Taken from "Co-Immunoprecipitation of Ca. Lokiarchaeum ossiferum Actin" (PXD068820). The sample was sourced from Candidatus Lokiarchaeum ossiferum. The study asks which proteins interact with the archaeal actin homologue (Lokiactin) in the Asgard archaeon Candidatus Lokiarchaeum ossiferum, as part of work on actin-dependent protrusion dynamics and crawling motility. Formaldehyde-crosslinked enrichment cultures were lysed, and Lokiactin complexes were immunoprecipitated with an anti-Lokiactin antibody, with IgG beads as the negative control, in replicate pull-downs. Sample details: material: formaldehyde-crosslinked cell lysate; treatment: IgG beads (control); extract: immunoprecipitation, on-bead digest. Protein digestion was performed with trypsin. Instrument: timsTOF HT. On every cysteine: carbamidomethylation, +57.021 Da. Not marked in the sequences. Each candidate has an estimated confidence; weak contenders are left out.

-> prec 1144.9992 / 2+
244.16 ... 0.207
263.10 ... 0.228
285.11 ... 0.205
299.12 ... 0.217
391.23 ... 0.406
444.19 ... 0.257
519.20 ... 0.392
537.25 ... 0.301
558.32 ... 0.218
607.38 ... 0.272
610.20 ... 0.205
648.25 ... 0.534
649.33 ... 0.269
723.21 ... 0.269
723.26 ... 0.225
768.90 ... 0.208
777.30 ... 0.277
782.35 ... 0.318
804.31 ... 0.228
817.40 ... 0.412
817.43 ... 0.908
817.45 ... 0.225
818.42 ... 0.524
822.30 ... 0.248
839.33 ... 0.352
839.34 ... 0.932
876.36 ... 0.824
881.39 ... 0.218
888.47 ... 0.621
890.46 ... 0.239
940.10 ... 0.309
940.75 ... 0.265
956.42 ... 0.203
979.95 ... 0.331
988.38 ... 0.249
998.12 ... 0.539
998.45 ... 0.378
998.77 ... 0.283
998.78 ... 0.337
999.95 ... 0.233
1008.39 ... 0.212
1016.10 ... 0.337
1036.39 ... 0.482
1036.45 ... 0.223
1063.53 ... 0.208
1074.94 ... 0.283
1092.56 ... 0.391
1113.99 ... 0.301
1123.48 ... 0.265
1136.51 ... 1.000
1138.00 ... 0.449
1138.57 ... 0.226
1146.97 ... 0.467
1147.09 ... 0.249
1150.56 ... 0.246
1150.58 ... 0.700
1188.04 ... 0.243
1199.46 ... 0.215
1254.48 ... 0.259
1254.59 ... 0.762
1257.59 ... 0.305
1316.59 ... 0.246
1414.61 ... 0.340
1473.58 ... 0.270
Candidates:
1. YGASSCNVGDEGGFAPALEMTR | 90%
Mods: only the fixed ones | Formula: C95H145N27O35S2 | Protein match: Enolase (eno, A0ABY6HQ76) | Residues: 203-224 | Protein's organism: Candidatus Lokiarchaeum | Order taken from the database: Y1-V8, G9-G12, P16-A17, L18-R22
Fragment annotation:
y5	649.33
y7	817.43
y8	888.47
y10	1092.56
b8	839.34
b13	1254.48